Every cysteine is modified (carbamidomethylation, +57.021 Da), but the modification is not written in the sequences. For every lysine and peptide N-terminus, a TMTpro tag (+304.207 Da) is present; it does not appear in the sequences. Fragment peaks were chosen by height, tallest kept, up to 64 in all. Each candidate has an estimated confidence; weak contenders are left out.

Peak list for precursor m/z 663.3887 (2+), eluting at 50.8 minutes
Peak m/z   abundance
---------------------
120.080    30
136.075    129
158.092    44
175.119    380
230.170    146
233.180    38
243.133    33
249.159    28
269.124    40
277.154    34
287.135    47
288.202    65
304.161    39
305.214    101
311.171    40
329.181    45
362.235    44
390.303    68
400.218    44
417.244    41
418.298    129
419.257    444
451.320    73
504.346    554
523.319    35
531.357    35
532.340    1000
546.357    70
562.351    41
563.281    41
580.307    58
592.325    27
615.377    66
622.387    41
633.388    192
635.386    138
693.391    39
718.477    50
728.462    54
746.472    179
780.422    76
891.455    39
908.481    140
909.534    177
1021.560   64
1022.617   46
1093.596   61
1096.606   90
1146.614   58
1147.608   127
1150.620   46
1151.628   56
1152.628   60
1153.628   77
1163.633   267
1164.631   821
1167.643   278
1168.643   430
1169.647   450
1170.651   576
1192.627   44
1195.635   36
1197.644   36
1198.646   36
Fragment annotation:
175.119: y1
304.161: y2
417.244: y3
580.307: y4
693.391: y5
780.422: y6
908.481: y7
418.298: b1
546.357: b2
633.388: b3
746.472: b4
909.534: b5
1022.617: b6
158.092: y1-NH3
287.135: y2-NH3
400.218: y3-NH3
563.281: y4-NH3
891.455: y7-NH3
615.377: b3-H2O
728.462: b4-H2O
390.303: a1
718.477: a4
311.171: int QSI-H2O
329.181: int QSI
136.075: Y immonium
305.214: intact tag
Rank 1: IQSIYLER
Est. probability: 99%
PTMs: only the fixed ones; Formula: C54[13C]7H101N13[15N]2O17; Precursor error: -3.5 ppm; Bond coverage: 7 of 7; Taxon: Homo sapiens; Neutral mass: 1324.763 Da; Order taken from the database: none

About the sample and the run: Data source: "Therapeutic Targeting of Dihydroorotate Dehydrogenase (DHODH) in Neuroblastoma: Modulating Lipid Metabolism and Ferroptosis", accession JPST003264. Organism: Homo sapiens. Sample conditions: strain: SK-N-BE(2)C; material: cells; medium: DMEM with 10% fetal bovine serum; mixed conditions: Regorafenib vs DMSO vehicle, DHODH shRNA knockdown vs LacZ control; fraction: fraction 7. The digest was prepared with trypsin. Instrument and fragmentation method: Orbitrap Fusion Lumos, HCD.